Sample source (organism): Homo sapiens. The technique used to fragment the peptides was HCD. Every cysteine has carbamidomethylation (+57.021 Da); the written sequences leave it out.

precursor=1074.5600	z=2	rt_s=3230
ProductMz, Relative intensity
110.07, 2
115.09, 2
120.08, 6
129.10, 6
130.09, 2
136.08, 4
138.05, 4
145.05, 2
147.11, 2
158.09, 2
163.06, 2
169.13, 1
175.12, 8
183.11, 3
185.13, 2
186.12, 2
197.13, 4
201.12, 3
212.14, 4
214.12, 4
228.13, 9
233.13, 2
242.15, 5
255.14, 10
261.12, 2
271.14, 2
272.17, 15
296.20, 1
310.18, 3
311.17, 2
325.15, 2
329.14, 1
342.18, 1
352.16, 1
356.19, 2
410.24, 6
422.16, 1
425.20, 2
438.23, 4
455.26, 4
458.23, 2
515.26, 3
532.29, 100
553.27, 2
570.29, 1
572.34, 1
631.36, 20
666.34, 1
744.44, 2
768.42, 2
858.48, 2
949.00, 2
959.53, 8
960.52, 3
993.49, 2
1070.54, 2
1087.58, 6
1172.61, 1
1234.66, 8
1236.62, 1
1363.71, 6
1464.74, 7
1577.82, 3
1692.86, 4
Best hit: GALNVDLTEFQTNLVPYPR with an M+1 precursor - strong
Modifications: none; Chemical formula: C97H151N25O30; Cleavages seen: 15 of 18; Precursor neutral mass: 2147.105 Da (M+1 peak); Residues whose order the peaks leave open: G1-L3, P16-Y17
Marked peaks:
120.08: imm. F
136.08: imm. Y
158.09: y1-NH3
169.13: internal-VP-CO
175.12: y1
185.13: internal-AL
186.12: internal-NV-CO
197.13: internal-VP
214.12: internal-NV
228.13: internal-LN
233.13: internal-PY-CO
242.15: b3
255.14: y2-NH3
261.12: internal-PY
272.17: y2
329.14: internal-NVD
356.19: b4
438.23: b5-NH3
455.26: b5
515.26: y4-NH3
532.29: y4
553.27: b6-NH3
570.29: b6
631.36: y5
666.34: b7-NH3
744.44: y6
858.48: y7
959.53: y8
1087.58: y9
1234.66: y10
1363.71: y11
1464.74: y12
1577.82: y13
1692.86: y14